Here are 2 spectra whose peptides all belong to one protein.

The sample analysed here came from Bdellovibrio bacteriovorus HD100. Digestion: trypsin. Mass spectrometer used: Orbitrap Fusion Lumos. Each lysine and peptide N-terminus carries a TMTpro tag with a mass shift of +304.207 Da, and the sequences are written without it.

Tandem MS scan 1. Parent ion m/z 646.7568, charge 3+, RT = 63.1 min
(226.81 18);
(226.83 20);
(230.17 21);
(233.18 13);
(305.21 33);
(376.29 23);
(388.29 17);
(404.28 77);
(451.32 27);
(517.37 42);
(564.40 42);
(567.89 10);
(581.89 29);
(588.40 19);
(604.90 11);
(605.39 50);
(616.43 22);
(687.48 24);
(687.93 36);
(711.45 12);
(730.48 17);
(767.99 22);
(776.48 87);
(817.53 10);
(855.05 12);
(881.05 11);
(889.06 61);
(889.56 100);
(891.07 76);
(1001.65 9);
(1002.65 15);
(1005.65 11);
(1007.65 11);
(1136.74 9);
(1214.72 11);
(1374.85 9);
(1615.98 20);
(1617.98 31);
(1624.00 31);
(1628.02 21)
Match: VIVNKPDLK
Probability: 0.99
Other contenders: none
Peak annotations:
(226.81 18) <?>;
(226.83 20) <?>;
(230.17 21) <?>;
(233.18 13) <?>;
(305.21 33) <intact tag>;
(376.29 23) <a1>;
(388.29 17) <?>;
(404.28 77) <b1>;
(451.32 27) <y1>;
(517.37 42) <b2>;
(564.40 42) <y2>;
(567.89 10) <?>;
(581.89 29) <b5++>;
(588.40 19) <?>;
(604.90 11) <y5++>;
(605.39 50) <?>;
(616.43 22) <b3>;
(687.48 24) <?>;
(687.93 36) <b7++>;
(711.45 12) <y7++>;
(730.48 17) <b4>;
(767.99 22) <y8++>;
(776.48 87) <y4>;
(817.53 10) <?>;
(855.05 12) <?>;
(881.05 11) <?>;
(889.06 61) <?>;
(889.56 100) <?>;
(891.07 76) <?>;
(1001.65 9) <?>;
(1002.65 15) <?>;
(1005.65 11) <?>;
(1007.65 11) <?>;
(1136.74 9) <?>;
(1214.72 11) <?>;
(1374.85 9) <b7>;
(1615.98 20) <?>;
(1617.98 31) <?>;
(1624.00 31) <?>;
(1628.02 21) <?>

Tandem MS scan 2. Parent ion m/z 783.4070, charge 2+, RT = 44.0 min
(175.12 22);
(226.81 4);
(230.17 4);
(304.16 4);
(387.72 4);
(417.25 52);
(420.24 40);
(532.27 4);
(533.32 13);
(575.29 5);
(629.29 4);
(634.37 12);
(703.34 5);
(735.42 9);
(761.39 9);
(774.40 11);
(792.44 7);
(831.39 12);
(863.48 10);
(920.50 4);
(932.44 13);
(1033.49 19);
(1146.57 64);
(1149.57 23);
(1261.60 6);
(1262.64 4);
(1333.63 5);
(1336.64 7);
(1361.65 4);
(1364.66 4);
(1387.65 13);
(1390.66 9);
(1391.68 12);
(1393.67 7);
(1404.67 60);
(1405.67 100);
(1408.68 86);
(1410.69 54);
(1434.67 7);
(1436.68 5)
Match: DITTGAGNDIER
Probability: 0.99
Other contenders: none
Peak annotations:
(175.12 22) <y1>;
(226.81 4) <?>;
(230.17 4) <?>;
(304.16 4) <y2>;
(387.72 4) <?>;
(417.25 52) <y3>;
(420.24 40) <b1>;
(532.27 4) <y4>;
(533.32 13) <b2>;
(575.29 5) <?>;
(629.29 4) <y5-NH3>;
(634.37 12) <b3>;
(703.34 5) <y6>;
(735.42 9) <b4>;
(761.39 9) <?>;
(774.40 11) <p-H2O++>;
(792.44 7) <b5>;
(831.39 12) <y8>;
(863.48 10) <b6>;
(920.50 4) <b7>;
(932.44 13) <y9>;
(1033.49 19) <y10>;
(1146.57 64) <y11>;
(1149.57 23) <b9>;
(1261.60 6) <?>;
(1262.64 4) <b10>;
(1333.63 5) <?>;
(1336.64 7) <?>;
(1361.65 4) <?>;
(1364.66 4) <?>;
(1387.65 13) <?>;
(1390.66 9) <?>;
(1391.68 12) <?>;
(1393.67 7) <?>;
(1404.67 60) <?>;
(1405.67 100) <?>;
(1408.68 86) <?>;
(1410.69 54) <?>;
(1434.67 7) <?>;
(1436.68 5) <?>

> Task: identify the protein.
ATP-dependent zinc metalloprotease FtsH 1 (ftsH1, Q6MLS7).

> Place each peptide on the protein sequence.
VIVNKPDLK (328-336), DITTGAGNDIER (493-504).

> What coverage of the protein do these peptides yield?
Covered residues: 21/645 (3%).